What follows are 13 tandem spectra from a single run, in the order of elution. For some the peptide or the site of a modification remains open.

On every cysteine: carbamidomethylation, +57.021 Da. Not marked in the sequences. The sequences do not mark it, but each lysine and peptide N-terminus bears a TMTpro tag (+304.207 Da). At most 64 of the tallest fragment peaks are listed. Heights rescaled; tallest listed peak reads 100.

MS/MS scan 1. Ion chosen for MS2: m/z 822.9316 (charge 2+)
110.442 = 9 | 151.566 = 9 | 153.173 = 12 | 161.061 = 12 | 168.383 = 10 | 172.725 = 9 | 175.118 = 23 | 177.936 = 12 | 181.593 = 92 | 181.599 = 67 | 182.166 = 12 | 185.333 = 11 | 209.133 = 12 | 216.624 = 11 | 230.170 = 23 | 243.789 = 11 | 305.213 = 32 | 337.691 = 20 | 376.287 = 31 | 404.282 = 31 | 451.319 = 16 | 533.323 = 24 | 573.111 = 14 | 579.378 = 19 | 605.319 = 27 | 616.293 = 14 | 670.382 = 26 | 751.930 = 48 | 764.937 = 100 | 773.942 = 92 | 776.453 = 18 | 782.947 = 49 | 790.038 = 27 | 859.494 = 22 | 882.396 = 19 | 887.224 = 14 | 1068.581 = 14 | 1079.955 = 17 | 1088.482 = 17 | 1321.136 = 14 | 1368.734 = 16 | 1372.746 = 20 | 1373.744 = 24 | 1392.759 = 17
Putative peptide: VEHTS(ph)QGAK
Reliability: 90%
Lower-ranked matches: VEHT(ph)SQGAK (confidence 5%)
The site of the modification is ambiguous.
Modifications: phosphorylation on S5
Calculated monoisotopic mass: 1643.8529 Da
Intensity explained: 26%
Cleavages seen: 5 of 8
Peak identities for the first candidate: 451.32: y1 +K, 579.38: y3 +GA, 404.28: b1 +V, 533.32: b2 +E, 670.38: b3 +H, 776.45: y5-H3PO4, 376.29: a1, 773.94: prec-H3PO4^2, 305.21: intact tag

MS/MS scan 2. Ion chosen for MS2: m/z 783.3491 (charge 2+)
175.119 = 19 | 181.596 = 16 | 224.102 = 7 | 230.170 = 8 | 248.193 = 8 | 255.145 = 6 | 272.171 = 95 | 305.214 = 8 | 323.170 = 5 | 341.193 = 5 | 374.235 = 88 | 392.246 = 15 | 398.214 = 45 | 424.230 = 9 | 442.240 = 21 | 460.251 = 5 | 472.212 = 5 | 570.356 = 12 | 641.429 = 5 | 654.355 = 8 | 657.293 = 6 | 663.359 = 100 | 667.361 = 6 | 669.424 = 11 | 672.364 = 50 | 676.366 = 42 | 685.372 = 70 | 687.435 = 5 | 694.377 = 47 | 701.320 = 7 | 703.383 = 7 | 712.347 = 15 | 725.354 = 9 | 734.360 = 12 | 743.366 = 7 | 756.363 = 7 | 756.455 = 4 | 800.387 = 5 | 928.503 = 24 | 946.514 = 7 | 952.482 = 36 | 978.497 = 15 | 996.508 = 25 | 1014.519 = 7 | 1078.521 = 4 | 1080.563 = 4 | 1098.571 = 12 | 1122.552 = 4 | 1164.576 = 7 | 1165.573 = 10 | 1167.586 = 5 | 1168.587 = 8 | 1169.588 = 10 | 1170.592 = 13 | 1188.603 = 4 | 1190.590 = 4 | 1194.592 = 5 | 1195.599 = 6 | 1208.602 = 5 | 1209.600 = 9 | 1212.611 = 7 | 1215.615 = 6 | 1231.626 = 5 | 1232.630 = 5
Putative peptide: S(ph)PVVSGDTS(ph)PR
Reliability: 98%
Modifications: phosphorylation on S1 and phosphorylation on S9
Calculated monoisotopic mass: 1564.6860 Da
Intensity explained: 25%
Cleavages seen: 3 of 10
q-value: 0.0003
Peak identities: 175.12: y1 +R, 272.17: y2 +P, 472.21: b1 +S(ph), 255.15: y2-NH3, 341.19: y3-H3PO4, 442.24: y4-H3PO4, 701.32: y7-H3PO4, 800.39: y8-H3PO4, 996.51: y10-H3PO4, 570.36: b3-H3PO4, 669.42: b4-H3PO4, 756.46: b5-H3PO4, 928.50: b7-H3PO4, 734.36: prec-H3PO4^2, 305.21: intact tag

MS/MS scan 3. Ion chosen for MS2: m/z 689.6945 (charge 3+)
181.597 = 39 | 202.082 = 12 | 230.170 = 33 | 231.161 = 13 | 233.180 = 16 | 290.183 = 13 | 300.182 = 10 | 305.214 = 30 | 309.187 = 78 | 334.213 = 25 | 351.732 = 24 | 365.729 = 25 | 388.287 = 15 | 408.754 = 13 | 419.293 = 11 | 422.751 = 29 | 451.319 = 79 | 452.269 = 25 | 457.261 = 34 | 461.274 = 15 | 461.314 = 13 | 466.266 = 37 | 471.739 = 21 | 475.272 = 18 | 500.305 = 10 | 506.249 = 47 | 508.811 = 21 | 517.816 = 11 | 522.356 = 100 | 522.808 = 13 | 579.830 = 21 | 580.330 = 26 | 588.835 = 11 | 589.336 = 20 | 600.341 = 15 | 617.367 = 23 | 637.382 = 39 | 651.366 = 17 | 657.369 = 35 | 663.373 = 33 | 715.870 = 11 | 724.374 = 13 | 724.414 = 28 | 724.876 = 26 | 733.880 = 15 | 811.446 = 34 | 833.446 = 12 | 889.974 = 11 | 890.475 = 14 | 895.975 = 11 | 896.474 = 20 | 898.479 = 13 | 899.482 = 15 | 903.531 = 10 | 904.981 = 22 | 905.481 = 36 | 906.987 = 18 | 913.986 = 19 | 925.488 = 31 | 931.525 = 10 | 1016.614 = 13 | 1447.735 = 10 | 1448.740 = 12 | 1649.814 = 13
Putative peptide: RSS(ph)LNSINSSDAK
Reliability: 85%
Lower-ranked matches: RS(ph)SLNSINSSDAK (confidence 10%)
The site of the modification is ambiguous.
Modifications: phosphorylation on S3
Calculated monoisotopic mass: 2066.0654 Da
Intensity explained: 50%
Cleavages seen: 8 of 12
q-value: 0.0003
Peak identities for the first candidate: 451.32: y1 +K, 522.36: y2 +A, 637.38: y3 +D, 724.41: y4 +S, 811.45: y5 +S, 925.49: y6 +N, 461.31: b1 +R, 231.16: b1^2, 471.74: b5^2, 617.37: b3-H3PO4, 309.19: b3-H3PO4^2, 365.73: b4-H3PO4^2, 422.75: b5-H3PO4^2, 931.53: b6-H3PO4, 466.27: b6-H3PO4^2, 506.25: b6-H2O^2, 522.81: b7-H3PO4^2, 579.83: b8-H3PO4^2, 1447.74: b11-H3PO4, 724.37: b11-H3PO4^2, 202.08: internal-NS, 305.21: intact tag, 580.33: b8-H3PO4^2 M+1, 1448.74: b11-H3PO4 M+1

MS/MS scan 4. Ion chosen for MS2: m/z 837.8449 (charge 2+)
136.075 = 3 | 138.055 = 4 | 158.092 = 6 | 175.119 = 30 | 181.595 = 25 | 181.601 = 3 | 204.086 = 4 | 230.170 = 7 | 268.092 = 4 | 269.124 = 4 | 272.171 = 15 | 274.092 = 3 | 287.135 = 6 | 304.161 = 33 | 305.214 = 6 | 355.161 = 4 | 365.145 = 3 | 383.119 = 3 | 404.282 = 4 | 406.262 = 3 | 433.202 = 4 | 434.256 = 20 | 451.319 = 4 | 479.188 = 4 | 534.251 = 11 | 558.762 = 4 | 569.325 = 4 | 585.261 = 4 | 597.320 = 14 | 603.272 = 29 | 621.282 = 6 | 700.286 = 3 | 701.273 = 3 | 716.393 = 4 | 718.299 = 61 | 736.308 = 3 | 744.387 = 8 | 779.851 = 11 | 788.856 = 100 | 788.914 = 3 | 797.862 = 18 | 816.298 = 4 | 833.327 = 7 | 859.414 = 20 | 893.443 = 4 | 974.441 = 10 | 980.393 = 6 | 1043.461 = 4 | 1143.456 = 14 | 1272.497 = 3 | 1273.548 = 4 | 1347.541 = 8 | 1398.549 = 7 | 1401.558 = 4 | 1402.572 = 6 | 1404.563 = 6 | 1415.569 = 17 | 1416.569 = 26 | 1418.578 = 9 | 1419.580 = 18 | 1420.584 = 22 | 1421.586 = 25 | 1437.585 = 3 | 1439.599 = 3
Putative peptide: EYFDDS(ph)TEER
Reliability: 99%
Modifications: phosphorylation on S6
Calculated monoisotopic mass: 1673.6783 Da
Intensity explained: 57%
Cleavages seen: 9 of 9
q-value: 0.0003
Peak identities: 175.12: y1 +R, 304.16: y2 +E, 433.20: y3 +E, 534.25: y4 +T, 434.26: b1 +E, 597.32: b2 +Y, 744.39: b3 +F, 859.41: b4 +D, 974.44: b5 +D, 158.09: y1-NH3, 287.14: y2-NH3, 603.27: y5-H3PO4, 718.30: y6-H3PO4, 833.33: y7-H3PO4, 980.39: y8-H3PO4, 1143.46: y9-H3PO4, 1043.46: b6-H3PO4, 1273.55: b8-H3PO4, 406.26: a1, 569.33: a2, 716.39: a3, 788.86: prec-H3PO4^2, 136.08: immonium Y, 305.21: intact tag

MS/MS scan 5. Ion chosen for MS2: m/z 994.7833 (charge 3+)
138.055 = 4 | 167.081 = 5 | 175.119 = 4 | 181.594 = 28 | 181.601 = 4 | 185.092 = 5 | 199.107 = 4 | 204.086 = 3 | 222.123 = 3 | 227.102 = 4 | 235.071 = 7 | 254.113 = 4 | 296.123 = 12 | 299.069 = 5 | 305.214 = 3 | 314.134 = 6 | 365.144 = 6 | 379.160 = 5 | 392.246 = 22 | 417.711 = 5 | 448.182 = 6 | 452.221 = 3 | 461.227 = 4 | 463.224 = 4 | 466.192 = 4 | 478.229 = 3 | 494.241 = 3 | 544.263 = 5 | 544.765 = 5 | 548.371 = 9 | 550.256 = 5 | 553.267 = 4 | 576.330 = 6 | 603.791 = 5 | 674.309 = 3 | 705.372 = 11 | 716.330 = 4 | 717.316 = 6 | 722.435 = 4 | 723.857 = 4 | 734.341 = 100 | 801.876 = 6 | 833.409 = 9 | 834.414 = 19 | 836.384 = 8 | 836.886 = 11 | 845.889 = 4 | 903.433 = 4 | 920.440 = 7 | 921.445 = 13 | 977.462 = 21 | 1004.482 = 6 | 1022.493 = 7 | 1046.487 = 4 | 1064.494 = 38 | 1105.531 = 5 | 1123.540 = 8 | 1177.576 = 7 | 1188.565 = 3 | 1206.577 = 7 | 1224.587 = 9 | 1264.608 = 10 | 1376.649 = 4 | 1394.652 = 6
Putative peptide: SPSEESTTTTS(ph)PESISGSVPSSGSSGR
Reliability: 85%
Lower-ranked matches: SPSEESTTTT(ph)SPESISGSVPSSGSSGR (confidence 5%)
The site of the modification is ambiguous.
Modifications: phosphorylation on S11
Calculated monoisotopic mass: 2981.3311 Da
Intensity explained: 69%
Cleavages seen: 18 of 26
Peak identities for the first candidate: 175.12: y1 +R, 463.22: y5, 550.26: y6 +S, 734.34: y8 +PS, 833.41: y9 +V, 920.44: y10 +S, 977.46: y11 +G, 1064.49: y12 +S, 1177.58: y13 +I, 1264.61: y14 +S, 392.25: b1 +S, 576.33: b3 +PS, 705.37: b4 +E, 834.41: b5 +E, 921.45: b6 +S, 1022.49: b7 +T, 1123.54: b8 +T, 1224.59: b9 +T, 716.33: y8-H2O, 717.32: y8-NH3, 1046.49: y12-H2O, 903.43: b6-H2O, 1004.48: b7-H2O, 1105.53: b8-H2O, 1206.58: b9-H2O, 1394.65: b11-H3PO4, 167.08: internal-PS-H2O, 185.09: internal-PS, 199.11: internal-PE-CO, 227.10: internal-PE, 296.12: internal-PSE-H2O, 314.13: internal-PSE, 305.21: intact tag

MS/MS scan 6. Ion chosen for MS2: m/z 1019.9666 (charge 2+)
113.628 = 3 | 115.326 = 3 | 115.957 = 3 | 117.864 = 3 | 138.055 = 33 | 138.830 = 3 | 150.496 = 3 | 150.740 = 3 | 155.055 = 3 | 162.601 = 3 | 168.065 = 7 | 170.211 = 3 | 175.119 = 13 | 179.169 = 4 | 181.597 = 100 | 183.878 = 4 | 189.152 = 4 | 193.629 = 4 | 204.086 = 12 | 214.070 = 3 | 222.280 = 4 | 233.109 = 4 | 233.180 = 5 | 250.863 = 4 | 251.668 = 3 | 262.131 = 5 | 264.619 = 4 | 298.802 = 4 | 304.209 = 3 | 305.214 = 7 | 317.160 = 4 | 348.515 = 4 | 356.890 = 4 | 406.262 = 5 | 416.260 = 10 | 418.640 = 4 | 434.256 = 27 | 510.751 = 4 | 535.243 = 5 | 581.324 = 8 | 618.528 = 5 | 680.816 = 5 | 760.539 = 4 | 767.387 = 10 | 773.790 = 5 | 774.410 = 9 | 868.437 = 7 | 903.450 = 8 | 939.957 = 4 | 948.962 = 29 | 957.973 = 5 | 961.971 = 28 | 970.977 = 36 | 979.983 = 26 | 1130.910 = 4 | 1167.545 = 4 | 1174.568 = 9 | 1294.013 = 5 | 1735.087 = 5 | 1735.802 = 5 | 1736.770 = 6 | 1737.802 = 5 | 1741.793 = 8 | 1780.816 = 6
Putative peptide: EFGETTS(ph)EQTEVAAR
Reliability: 70%
Lower-ranked matches: EFGETT(ph)SEQTEVAAR (confidence 30%)
The site of the modification is ambiguous.
Peak identities for the first candidate: 175.12: y1 +R, 416.26: y4 +VAA, 774.41: y7 +QTE, 903.45: y8 +E, 434.26: b1 +E, 581.32: b2 +F, 767.39: b4 +GE, 868.44: b5 +T, 1174.57: y11-H3PO4, 680.82: y13-H3PO4^2, 1167.55: b8-H3PO4, 406.26: a1, 970.98: prec-H3PO4^2, 305.21: intact tag

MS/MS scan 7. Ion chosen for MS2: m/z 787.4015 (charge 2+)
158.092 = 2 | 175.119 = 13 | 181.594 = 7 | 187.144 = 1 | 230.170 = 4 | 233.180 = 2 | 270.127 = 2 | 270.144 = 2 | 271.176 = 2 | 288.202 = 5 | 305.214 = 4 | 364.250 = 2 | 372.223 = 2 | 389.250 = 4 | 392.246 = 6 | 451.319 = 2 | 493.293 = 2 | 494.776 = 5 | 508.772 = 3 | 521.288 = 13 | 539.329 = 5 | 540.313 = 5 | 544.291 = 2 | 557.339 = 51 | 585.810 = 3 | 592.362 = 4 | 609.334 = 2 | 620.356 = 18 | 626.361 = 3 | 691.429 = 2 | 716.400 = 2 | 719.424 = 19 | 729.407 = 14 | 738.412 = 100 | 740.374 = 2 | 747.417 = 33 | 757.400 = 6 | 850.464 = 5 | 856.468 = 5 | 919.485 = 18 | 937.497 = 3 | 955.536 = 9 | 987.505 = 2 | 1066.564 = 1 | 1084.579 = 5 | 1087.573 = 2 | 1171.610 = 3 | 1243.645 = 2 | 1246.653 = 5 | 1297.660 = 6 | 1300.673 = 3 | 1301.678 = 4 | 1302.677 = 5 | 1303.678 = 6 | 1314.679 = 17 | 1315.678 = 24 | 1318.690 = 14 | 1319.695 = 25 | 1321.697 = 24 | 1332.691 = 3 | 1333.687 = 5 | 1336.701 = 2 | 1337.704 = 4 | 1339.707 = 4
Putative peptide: SEVVMS(ph)PATLR
Reliability: 99%
Modifications: phosphorylation on S6
Calculated monoisotopic mass: 1572.7907 Da
Intensity explained: 56%
Cleavages seen: 9 of 10
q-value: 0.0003
Peak identities: 175.12: y1 +R, 288.20: y2 +L, 389.25: y3 +T, 557.34: y5 +PA, 392.25: b1 +S, 521.29: b2 +E, 620.36: b3 +V, 719.42: b4 +V, 850.46: b5 +M, 158.09: y1-NH3, 271.18: y2-NH3, 372.22: y3-NH3, 539.33: y5-H2O, 540.31: y5-NH3, 626.36: y6-H3PO4, 757.40: y7-H3PO4, 856.47: y8-H3PO4, 955.54: y9-H3PO4, 1084.58: y10-H3PO4, 919.49: b6-H3PO4, 1087.57: b8-H3PO4, 364.25: a1, 493.29: a2, 592.36: a3, 691.43: a4, 738.41: prec-H3PO4^2, 270.14: internal-PAT, 305.21: intact tag

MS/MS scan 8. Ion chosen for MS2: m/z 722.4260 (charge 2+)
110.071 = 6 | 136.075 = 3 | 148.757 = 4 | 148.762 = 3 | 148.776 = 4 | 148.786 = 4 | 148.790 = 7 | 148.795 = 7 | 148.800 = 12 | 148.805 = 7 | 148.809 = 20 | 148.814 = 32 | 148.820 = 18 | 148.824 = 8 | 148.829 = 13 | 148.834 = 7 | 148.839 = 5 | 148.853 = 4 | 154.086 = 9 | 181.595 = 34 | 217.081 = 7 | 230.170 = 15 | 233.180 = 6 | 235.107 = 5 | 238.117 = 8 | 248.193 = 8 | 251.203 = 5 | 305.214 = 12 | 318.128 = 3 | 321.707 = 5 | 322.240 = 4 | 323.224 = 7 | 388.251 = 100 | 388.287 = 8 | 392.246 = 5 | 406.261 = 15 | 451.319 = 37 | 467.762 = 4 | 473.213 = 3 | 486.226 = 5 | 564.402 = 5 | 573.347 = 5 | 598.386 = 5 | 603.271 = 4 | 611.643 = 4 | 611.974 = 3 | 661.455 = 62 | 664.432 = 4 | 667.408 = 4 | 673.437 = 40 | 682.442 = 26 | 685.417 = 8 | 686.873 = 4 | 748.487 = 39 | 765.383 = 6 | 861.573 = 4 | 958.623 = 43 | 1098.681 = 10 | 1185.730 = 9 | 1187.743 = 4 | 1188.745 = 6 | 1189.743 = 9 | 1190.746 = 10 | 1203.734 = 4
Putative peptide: T(ph)PISPLK
Reliability: 99%
Modifications: phosphorylation on T1
Calculated monoisotopic mass: 1442.8395 Da
Intensity explained: 34%
Cleavages seen: 6 of 6
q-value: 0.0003
Peak identities: 451.32: y1 +K, 564.40: y2 +L, 661.46: y3 +P, 748.49: y4 +S, 861.57: y5 +I, 958.62: y6 +P, 486.23: b1 +T(ph), 598.39: b3-H3PO4, 685.42: b4-H3PO4, 765.38: b4-H2O, 673.44: prec-H3PO4^2, 305.21: intact tag

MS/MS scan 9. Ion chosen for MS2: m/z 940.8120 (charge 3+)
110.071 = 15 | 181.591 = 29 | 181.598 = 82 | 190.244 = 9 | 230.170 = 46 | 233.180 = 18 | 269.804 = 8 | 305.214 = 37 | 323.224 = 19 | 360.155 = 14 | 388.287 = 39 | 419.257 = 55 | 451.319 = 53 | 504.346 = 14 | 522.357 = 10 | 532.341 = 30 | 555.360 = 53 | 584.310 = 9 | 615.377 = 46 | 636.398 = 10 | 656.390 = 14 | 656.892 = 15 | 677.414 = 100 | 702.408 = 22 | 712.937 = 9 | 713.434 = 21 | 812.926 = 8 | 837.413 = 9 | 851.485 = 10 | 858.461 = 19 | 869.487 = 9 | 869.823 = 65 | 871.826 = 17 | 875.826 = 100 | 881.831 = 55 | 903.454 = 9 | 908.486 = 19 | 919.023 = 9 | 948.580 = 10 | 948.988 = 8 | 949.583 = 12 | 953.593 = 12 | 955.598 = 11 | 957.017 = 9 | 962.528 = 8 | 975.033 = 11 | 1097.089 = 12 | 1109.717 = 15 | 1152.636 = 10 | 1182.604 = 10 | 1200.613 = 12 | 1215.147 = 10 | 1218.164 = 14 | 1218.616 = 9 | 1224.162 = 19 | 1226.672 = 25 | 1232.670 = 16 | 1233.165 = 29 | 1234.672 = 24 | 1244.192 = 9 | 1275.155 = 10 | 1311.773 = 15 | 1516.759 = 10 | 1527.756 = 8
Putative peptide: NLT(ph)SSS(ph)LNDISDKPEK
Reliability: 30%
Lower-ranked matches: NLT(ph)SS(ph)SLNDISDKPEK (confidence 30%); NLTS(ph)S(ph)SLNDISDKPEK (confidence 15%); NLTS(ph)SS(ph)LNDISDKPEK (confidence 10%)
The site of the modification is ambiguous.
Peak identities for the first candidate: 451.32: y1 +K, 677.41: y3 +PE, 1109.72: y4 +K, 555.36: y4^2, 1311.77: y6 +SD, 656.39: y6^2, 712.94: y7^2 +I, 419.26: b1 +N, 532.34: b2 +L, 615.38: b3-H3PO4, 702.41: b4-H3PO4, 504.35: a2, 305.21: intact tag, 656.89: y6^2 M+1

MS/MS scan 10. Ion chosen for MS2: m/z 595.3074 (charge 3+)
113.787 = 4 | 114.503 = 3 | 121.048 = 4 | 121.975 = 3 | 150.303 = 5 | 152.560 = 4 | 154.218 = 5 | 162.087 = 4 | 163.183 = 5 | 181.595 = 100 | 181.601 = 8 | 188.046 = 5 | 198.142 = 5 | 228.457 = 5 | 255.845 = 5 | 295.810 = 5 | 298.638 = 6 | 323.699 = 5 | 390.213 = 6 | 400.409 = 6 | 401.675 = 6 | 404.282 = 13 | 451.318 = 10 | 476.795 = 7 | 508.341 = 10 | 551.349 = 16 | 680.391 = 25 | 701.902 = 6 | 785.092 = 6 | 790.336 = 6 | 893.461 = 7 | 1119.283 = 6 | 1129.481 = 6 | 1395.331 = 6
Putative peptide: VFELNSDS(ph)GK
Reliability: 50%
Lower-ranked matches: VFELNS(ph)DSGK (confidence 45%)
The site of the modification is ambiguous.
Peak identities for the first candidate: 451.32: y1 +K, 508.34: y2 +G, 404.28: b1 +V, 551.35: b2 +F, 680.39: b3 +E, 390.21: y5-H3PO4^2, 893.46: y6-H3PO4

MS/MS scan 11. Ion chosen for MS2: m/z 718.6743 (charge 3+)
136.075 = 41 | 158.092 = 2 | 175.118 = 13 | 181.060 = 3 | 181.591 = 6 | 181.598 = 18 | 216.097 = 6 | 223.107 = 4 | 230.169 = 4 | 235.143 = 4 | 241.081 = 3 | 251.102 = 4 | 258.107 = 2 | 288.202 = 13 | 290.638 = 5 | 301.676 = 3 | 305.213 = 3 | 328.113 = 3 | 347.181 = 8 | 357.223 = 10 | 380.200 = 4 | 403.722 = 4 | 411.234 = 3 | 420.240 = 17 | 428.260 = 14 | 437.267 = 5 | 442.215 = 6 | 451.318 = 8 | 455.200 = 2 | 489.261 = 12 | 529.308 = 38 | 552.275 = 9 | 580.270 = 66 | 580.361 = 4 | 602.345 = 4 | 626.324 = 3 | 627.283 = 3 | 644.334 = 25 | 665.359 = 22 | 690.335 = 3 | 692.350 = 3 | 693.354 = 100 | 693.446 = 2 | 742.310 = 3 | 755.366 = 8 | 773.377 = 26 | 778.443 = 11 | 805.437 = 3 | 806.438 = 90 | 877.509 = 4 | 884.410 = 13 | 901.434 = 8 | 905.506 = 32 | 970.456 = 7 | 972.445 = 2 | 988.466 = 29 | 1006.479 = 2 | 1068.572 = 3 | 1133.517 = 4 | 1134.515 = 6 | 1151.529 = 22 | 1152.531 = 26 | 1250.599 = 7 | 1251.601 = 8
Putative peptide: DCLLVYSQEDTAS(ph)LR
Reliability: 99%
Modifications: phosphorylation on S13
Calculated monoisotopic mass: 2153.0036 Da
Intensity explained: 80%
Cleavages seen: 11 of 14
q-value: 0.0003
Peak identities: 175.12: y1 +R, 288.20: y2 +L, 455.20: y3 +S(ph), 627.28: y5 +TA, 742.31: y6 +D, 420.24: b1 +D, 580.27: b2 +C, 693.35: b3 +L, 806.44: b4 +L, 905.51: b5 +V, 1068.57: b6 +Y, 158.09: y1-NH3, 357.22: y3-H3PO4, 428.26: y4-H3PO4, 529.31: y5-H3PO4, 644.33: y6-H3PO4, 773.38: y7-H3PO4, 901.43: y8-H3PO4, 988.47: y9-H3PO4, 1151.53: y10-H3PO4, 1250.60: y11-H3PO4, 552.28: a2, 665.36: a3, 778.44: a4, 877.51: a5, 216.10: internal-SQ, 223.11: internal-YS-CO, 251.10: internal-YS, 258.11: internal-QE, 136.08: immonium Y, 305.21: intact tag, 1152.53: y10-H3PO4 M+1, 1251.60: y11-H3PO4 M+1

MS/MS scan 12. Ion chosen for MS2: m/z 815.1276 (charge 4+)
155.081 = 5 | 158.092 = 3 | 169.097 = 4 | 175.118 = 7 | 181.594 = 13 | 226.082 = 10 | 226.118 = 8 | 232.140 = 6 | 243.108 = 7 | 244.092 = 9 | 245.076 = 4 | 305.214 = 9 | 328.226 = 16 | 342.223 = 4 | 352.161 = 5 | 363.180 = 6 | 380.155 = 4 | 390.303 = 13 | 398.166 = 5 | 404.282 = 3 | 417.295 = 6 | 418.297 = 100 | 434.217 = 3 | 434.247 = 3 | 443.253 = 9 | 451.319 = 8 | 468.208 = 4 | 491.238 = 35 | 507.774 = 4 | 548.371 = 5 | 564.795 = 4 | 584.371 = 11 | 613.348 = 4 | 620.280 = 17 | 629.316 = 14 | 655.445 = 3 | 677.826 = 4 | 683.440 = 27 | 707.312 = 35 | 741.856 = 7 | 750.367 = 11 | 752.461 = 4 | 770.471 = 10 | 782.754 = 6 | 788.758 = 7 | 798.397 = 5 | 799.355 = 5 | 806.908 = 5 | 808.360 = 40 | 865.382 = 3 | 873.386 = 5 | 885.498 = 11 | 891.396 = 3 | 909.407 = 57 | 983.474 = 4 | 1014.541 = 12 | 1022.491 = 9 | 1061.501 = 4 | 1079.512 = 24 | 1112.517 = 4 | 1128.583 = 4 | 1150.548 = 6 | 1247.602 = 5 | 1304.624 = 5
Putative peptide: LPS(ph)VSDENENQLAGDGPAGLTTSEGAMGR
Reliability: 95%
Modifications: phosphorylation on S3
Calculated monoisotopic mass: 3256.4880 Da
Intensity explained: 75%
Cleavages seen: 17 of 28
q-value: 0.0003
Peak identities: 175.12: y1 +R, 232.14: y2 +G, 363.18: y3 +M, 434.22: y4 +A, 491.24: y5 +G, 620.28: y6 +E, 707.31: y7 +S, 808.36: y8 +T, 909.41: y9 +T, 1022.49: y10 +L, 1079.51: y11 +G, 1150.55: y12 +A, 1247.60: y13 +P, 1304.62: y14 +G, 418.30: b1 +L, 983.47: b6, 1112.52: b7 +E, 158.09: y1-NH3, 891.40: y9-H2O, 1061.50: y11-H2O, 584.37: b3-H3PO4, 683.44: b4-H3PO4, 770.47: b5-H3PO4, 885.50: b6-H3PO4, 1014.54: b7-H3PO4, 1128.58: b8-H3PO4, 390.30: a1, 155.08: internal-GP, 169.10: internal-PA, 226.08: internal-EN-H2O, 226.12: internal-GPA, 243.11: internal-NQ, 244.09: internal-EN, 245.08: internal-DE, 305.21: intact tag

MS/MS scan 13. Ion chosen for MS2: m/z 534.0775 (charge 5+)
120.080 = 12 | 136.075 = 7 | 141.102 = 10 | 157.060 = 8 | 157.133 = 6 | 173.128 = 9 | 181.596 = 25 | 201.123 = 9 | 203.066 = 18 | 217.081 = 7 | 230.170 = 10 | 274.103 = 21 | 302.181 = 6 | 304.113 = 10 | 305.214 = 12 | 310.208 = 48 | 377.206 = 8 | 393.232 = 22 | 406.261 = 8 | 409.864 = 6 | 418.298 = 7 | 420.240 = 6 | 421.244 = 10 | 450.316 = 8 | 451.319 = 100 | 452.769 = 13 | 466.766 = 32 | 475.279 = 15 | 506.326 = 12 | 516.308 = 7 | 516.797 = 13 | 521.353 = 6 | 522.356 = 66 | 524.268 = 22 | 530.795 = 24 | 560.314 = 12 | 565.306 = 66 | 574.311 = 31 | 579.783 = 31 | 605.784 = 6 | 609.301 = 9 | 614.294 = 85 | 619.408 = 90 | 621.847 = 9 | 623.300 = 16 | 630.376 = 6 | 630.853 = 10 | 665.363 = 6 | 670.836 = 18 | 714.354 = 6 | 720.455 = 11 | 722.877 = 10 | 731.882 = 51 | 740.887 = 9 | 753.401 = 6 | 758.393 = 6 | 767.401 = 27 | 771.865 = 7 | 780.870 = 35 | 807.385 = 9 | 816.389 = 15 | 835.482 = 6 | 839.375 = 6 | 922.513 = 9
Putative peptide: TRPGS(ph)FQSLSDALSDTPAK
Reliability: 95%
Modifications: phosphorylation on S5
Calculated monoisotopic mass: 2665.3610 Da
Intensity explained: 71%
Cleavages seen: 11 of 18
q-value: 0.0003
Peak identities: 451.32: y1 +K, 522.36: y2 +A, 619.41: y3 +P, 310.21: y3^2, 720.46: y4 +T, 835.48: y5 +D, 922.51: y6 +S, 406.26: b1 +T, 579.78: b7^2, 623.30: b8^2 +S, 780.87: b11^2 +LSD, 816.39: b12^2 +A, 393.23: b5-H3PO4^2, 466.77: b6-H3PO4^2, 530.80: b7-H3PO4^2, 574.31: b8-H3PO4^2, 614.29: b8-H2O^2, 630.85: b9-H3PO4^2, 670.84: b9-H2O^2, 714.35: b10-H2O^2, 731.88: b11-H3PO4^2, 771.87: b11-H2O^2, 767.40: b12-H3PO4^2, 807.39: b12-H2O^2, 173.13: internal-SL-CO, 201.12: internal-SL, 203.07: internal-SD, 217.08: internal-DT, 274.10: internal-SDA, 304.11: internal-SDT, 120.08: immonium F, 305.21: intact tag

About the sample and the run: The analysed material came from Mus musculus. Recorded for this sample: strain: Collaborative Cross strains (mixed in multiplex); material: heart; treatment: fasted 6 hours; extract: Fe-NTA phosphopeptide enrichment; multiplexed samples: male and female mice of 58 Collaborative Cross strains plus pooled reference. For digestion, trypsin was used. Fragmentation was done with HCD.